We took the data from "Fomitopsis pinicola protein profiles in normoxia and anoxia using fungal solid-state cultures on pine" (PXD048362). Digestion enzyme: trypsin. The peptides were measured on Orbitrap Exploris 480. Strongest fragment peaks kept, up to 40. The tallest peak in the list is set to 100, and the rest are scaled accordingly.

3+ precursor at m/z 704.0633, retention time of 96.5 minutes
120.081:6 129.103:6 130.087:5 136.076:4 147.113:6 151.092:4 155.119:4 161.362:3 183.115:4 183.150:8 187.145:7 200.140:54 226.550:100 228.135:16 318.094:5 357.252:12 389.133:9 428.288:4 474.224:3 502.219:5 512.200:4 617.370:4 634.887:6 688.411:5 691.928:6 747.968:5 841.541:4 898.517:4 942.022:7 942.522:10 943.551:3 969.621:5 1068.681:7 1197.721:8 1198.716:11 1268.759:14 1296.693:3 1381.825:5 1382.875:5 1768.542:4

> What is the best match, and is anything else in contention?
NLSDDALLAEVQKIATAPIK
Confidence: secure

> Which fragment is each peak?
ion	m/z
a(2)+	200.140
b(2)+	228.135
y(12)+	1268.759
y(3)+	357.252
y(11)+ isotope	1198.716
y(18)++ isotope	942.522
internal SDDA	389.133
y(11)+	1197.721
y(10)+	1068.681
y(18)++	942.022
y(1)+	147.113
y(1)-H2O+	129.103
y(12)++	634.887
y(9)+	969.621
y(13)+	1381.825
y(1)-NH3+	130.087
y(14)++	747.968
internal SDD	318.094
y(4)+	428.288
y(17)++	898.517
y(8)+	841.541

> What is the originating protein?
Enoyl reductase (ER) domain-containing protein (FOMPIDRAFT_1023738, S8FFX6, Fomitopsis schrenkii), residues 214 to 233.

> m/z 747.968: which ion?
The ion observed at m/z 747.968 is y(14)++. It represents the last 14 residues (LLAEVQKIATAPIK), charge 2+.